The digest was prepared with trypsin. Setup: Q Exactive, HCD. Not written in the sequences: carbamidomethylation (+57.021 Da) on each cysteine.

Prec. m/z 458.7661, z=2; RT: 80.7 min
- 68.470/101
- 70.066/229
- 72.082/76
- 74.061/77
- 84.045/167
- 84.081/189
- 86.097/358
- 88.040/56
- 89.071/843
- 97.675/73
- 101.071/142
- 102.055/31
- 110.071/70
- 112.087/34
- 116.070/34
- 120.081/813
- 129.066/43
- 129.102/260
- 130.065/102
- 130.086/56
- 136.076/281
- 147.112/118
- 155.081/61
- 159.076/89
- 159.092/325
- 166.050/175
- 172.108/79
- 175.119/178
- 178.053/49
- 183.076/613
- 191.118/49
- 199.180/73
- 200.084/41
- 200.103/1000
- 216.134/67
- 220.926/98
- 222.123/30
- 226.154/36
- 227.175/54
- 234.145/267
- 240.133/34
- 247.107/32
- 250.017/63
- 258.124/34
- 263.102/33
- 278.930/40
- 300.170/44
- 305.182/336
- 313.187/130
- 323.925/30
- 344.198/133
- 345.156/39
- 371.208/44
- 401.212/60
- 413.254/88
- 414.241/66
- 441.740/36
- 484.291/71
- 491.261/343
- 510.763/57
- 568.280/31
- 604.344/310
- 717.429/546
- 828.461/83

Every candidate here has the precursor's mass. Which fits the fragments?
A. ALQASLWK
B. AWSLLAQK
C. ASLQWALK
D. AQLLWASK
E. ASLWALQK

AQLLWASK, option D. Match counts for b and y ions: 3 for A, 3 for B, 2 for C, 8 for D and 2 for E.

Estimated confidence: 99%
Labelled peaks: immonium Q-NH3 = 84.045, immonium K-NH3 = 84.081, immonium L/I = 86.097, immonium Q = 101.071, y1-H2O = 129.102, y1-NH3 = 130.086, y1 = 147.112, AS internal = 159.076, immonium W = 159.092, a2 = 172.108, b2-NH3 = 183.076, LL-CO internal = 199.180, b2 = 200.103, y2-H2O = 216.134, LL internal = 227.175, y2 = 234.145, WA internal = 258.124, LW internal = 300.170, y3 = 305.182, b3 = 313.187, WAS internal = 345.156, LWA internal = 371.208, LLW internal = 413.254, y7-H2O 2+ = 414.241, LLWA internal = 484.291, y4 = 491.261, y5 = 604.344, y6 = 717.429, y7-NH3 = 828.461